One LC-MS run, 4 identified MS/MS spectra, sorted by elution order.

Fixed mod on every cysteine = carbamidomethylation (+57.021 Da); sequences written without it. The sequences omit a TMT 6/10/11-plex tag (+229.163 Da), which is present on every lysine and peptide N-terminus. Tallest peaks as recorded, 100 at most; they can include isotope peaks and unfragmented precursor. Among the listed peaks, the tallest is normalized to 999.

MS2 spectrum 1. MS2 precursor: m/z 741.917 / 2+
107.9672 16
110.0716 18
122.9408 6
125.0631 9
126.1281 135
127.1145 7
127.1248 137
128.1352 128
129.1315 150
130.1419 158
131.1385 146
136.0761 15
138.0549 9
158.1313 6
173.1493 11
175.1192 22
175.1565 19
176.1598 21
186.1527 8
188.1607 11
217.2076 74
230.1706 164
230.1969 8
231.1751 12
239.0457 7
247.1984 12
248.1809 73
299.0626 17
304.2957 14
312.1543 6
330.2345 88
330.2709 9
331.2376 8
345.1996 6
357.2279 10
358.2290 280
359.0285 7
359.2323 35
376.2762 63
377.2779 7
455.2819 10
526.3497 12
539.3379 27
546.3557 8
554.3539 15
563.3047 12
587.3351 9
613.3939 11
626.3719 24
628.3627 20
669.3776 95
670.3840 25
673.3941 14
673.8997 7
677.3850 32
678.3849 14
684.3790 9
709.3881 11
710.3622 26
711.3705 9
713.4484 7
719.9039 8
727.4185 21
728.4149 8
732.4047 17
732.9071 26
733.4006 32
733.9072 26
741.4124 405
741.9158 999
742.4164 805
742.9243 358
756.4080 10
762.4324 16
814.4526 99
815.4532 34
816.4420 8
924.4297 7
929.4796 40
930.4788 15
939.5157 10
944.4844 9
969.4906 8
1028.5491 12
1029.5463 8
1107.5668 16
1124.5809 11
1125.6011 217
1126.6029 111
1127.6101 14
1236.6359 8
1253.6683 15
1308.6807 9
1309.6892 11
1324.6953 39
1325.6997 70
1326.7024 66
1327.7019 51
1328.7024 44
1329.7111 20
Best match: QPVDSTSYK
Match probability: 0.99
Next best: n/a
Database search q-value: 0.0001 | Source protein: protein-tyrosine-phosphatase (Ptprm, A0A0G2K8V0) | Precursor neutral mass: 1481.819 Da | Order taken from the database: none
Assigned peaks:
m/z 126.13: reporter ion
m/z 127.12: reporter ion
m/z 128.14: reporter ion
m/z 129.13: reporter ion
m/z 130.14: reporter ion
m/z 131.14: reporter ion
m/z 136.08: Y immonium
m/z 230.17: cleaved tag
m/z 231.18: cleaved tag 13C
m/z 312.15: int(PVD)
m/z 330.23: a1
m/z 331.24: a1 13C
m/z 358.23: b1
m/z 359.23: b1 13C
m/z 376.28: y1
m/z 377.28: y1 13C
m/z 455.28: b2
m/z 539.34: y2
m/z 554.35: b3
m/z 563.30: y8^2
m/z 626.37: y3
m/z 669.38: b4
m/z 670.38: b4 13C
m/z 727.42: y4
m/z 728.41: a5
m/z 732.91: precursor-H2O^2
m/z 733.40: precursor-NH3^2
m/z 733.91: precursor-NH3^2 13C
m/z 741.92: precursor^2
m/z 742.42: precursor^2 13C
m/z 742.92: precursor^2 13C2
m/z 756.41: b5
m/z 814.45: y5
m/z 815.45: y5 13C
m/z 929.48: y6
m/z 930.48: y6 13C
m/z 944.48: b7
m/z 1028.55: y7
m/z 1029.55: y7 13C
m/z 1125.60: y8
m/z 1126.60: y8 13C
m/z 1127.61: y8 13C2

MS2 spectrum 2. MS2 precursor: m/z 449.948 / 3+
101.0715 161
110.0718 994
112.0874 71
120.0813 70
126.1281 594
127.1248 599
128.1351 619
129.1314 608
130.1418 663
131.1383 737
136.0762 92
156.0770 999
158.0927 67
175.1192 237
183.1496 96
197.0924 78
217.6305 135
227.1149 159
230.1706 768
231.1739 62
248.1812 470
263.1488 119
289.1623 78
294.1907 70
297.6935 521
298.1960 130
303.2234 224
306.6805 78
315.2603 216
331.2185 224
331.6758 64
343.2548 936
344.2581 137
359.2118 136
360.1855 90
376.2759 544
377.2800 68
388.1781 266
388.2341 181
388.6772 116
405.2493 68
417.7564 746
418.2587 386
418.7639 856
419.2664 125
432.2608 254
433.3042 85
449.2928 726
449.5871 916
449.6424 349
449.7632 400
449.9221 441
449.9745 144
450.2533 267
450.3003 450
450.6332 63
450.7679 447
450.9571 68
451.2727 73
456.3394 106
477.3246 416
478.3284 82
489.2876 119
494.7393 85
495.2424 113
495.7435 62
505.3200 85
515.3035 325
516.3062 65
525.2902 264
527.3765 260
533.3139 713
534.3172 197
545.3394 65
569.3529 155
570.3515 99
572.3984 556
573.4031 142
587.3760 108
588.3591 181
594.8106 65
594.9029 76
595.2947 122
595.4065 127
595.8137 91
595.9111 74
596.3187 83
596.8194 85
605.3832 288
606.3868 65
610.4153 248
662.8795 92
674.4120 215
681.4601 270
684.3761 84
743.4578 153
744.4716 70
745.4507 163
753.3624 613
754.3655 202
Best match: TTTPLQTK
Match probability: 0.99
Next best: n/a
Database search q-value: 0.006 | Source protein: Methionine--tRNA ligase, cytoplasmic (Mars1, D3Z941) | Precursor neutral mass: 1346.822 Da | Order taken from the database: P4-L5
Assigned peaks:
m/z 101.07: Q immonium
m/z 126.13: reporter ion
m/z 127.12: reporter ion
m/z 128.14: reporter ion
m/z 129.13: reporter ion
m/z 130.14: reporter ion
m/z 131.14: reporter ion
m/z 230.17: cleaved tag
m/z 231.17: cleaved tag 13C
m/z 294.19: y3-H2O^2
m/z 303.22: a1
m/z 331.22: b1
m/z 376.28: y1
m/z 377.28: y1 13C
m/z 477.32: y2
m/z 478.33: y2 13C
m/z 505.32: a3
m/z 515.30: b3-H2O
m/z 516.31: b3-H2O 13C
m/z 533.31: b3
m/z 534.32: b3 13C
m/z 587.38: y3-H2O
m/z 588.36: y3-NH3
m/z 605.38: y3
m/z 606.39: y3 13C
m/z 743.46: b5

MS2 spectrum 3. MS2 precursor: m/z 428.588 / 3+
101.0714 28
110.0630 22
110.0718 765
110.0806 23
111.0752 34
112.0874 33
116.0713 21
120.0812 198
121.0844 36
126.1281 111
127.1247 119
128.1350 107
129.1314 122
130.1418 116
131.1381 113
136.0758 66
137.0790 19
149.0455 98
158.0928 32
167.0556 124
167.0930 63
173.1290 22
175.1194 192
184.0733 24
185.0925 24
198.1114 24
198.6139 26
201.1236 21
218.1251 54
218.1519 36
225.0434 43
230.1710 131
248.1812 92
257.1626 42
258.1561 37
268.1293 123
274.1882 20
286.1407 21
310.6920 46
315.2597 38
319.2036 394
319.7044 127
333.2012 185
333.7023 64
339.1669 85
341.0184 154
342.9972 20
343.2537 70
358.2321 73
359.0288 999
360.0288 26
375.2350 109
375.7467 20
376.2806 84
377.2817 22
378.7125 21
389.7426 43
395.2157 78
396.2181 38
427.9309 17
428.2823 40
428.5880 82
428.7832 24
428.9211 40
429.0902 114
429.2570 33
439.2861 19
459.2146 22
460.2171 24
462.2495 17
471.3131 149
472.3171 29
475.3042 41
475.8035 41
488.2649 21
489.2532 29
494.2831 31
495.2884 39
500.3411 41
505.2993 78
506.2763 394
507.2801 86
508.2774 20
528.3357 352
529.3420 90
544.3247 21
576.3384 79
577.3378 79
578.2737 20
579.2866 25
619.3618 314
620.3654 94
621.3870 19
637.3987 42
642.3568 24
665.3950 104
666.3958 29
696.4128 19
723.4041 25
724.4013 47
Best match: LQGHLMTVR
Match probability: 0.99
Next best: n/a
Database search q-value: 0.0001 | Precursor neutral mass: 1282.742 Da | Order taken from the database: none
Assigned peaks:
m/z 101.07: Q immonium
m/z 110.07: H immonium
m/z 111.08: H immonium 13C
m/z 112.09: R-NH3 immonium
m/z 126.13: reporter ion
m/z 127.12: reporter ion
m/z 128.14: reporter ion
m/z 129.13: reporter ion
m/z 130.14: reporter ion
m/z 131.14: reporter ion
m/z 158.09: y1-NH3
m/z 173.13: int(TV-CO)
m/z 175.12: y1
m/z 201.12: int(TV)
m/z 230.17: cleaved tag
m/z 257.16: y2-NH3
m/z 274.19: y2
m/z 315.26: a1
m/z 333.20: b4^2
m/z 333.70: b4^2 13C
m/z 343.25: b1
m/z 375.24: y3
m/z 378.71: y6^2
m/z 389.74: b5^2
m/z 428.59: precursor^3
m/z 428.92: precursor^3 13C
m/z 429.26: precursor^3 13C2
m/z 462.25: y8-H2O^2
m/z 471.31: b2
m/z 472.32: b2 13C
m/z 488.26: y4-H2O
m/z 489.25: y4-NH3
m/z 500.34: a3
m/z 506.28: y4
m/z 507.28: y4 13C
m/z 528.34: b3
m/z 529.34: b3 13C
m/z 619.36: y5
m/z 620.37: y5 13C
m/z 637.40: a4
m/z 665.40: b4
m/z 666.40: b4 13C

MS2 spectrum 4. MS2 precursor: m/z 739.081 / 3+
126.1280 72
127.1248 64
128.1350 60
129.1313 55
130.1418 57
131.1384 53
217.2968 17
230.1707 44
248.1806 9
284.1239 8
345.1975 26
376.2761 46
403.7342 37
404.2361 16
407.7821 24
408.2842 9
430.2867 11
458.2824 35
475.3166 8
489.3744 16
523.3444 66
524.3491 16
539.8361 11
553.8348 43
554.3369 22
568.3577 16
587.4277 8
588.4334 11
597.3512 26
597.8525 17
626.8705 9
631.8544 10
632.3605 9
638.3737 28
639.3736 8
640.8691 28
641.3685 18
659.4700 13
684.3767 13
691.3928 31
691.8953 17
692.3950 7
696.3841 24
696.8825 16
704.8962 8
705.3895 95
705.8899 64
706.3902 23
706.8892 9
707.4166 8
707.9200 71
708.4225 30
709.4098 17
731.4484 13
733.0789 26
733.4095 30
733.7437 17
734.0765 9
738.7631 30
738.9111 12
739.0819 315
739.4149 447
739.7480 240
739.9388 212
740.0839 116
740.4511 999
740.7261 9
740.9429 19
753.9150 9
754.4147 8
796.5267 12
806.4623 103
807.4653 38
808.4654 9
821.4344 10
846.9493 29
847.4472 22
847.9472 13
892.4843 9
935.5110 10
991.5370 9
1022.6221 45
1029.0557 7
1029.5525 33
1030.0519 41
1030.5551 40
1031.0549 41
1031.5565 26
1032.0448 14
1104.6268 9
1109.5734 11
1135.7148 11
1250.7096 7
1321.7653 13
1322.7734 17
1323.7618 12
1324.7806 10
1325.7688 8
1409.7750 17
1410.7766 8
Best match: KVQYESSEPADFK
Match probability: 0.99
Next best: n/a
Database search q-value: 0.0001 | Source protein: Cadherin-2 (Cdh2, Q9Z1Y3) | Precursor neutral mass: 2214.221 Da | Order taken from the database: V2-Q3, Y4-E5
Assigned peaks:
m/z 126.13: reporter ion
m/z 127.12: reporter ion
m/z 128.14: reporter ion
m/z 129.13: reporter ion
m/z 130.14: reporter ion
m/z 131.14: reporter ion
m/z 230.17: cleaved tag
m/z 284.12: int(PAD)
m/z 376.28: y1
m/z 403.73: y5^2
m/z 404.24: y5^2 13C
m/z 407.78: b3^2
m/z 408.28: b3^2 13C
m/z 523.34: y2
m/z 524.35: y2 13C
m/z 553.83: b5^2
m/z 554.34: b5^2 13C
m/z 587.43: b1
m/z 597.35: b6^2
m/z 597.85: b6^2 13C
m/z 631.85: b7-H2O^2
m/z 632.36: b7-H2O^2 13C
m/z 638.37: y3
m/z 639.37: y3 13C
m/z 640.87: b7^2
m/z 641.37: b7^2 13C
m/z 691.39: y4-H2O
m/z 692.40: y4-H2O 13C
m/z 696.38: b8-H2O^2
m/z 696.88: b8-H2O^2 13C
m/z 705.39: b8^2
m/z 705.89: b8^2 13C
m/z 706.39: b8^2 13C2
m/z 706.89: b8^2 13C3
m/z 709.41: y4
m/z 733.08: precursor-H2O^3
m/z 733.41: precursor-H2O^3 13C
m/z 733.74: precursor-H2O^3 13C2
m/z 734.08: precursor-H2O^3 13C3
m/z 739.08: precursor^3
m/z 739.41: precursor^3 13C
m/z 739.75: precursor^3 13C2
m/z 740.08: precursor^3 13C3
m/z 753.92: b9^2
m/z 754.41: b9^2 13C
m/z 806.46: y5
m/z 807.47: y5 13C
m/z 808.47: y5 13C2
m/z 846.95: b11^2
m/z 847.45: b11^2 13C
m/z 847.95: b11^2 13C2
m/z 935.51: y6
m/z 1109.57: y8
m/z 1409.78: b8
m/z 1410.78: b8 13C

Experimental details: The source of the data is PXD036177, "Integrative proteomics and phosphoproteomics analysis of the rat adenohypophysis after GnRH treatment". Sampled organism(s): Rattus norvegicus. Conditions of this sample: material: adenohypophysis; multiplexed conditions: negative control and GnRH (gonadorelin) treated. Protease: trypsin. For these measurements the instrument was Q Exactive HF and fragmentation was done by HCD.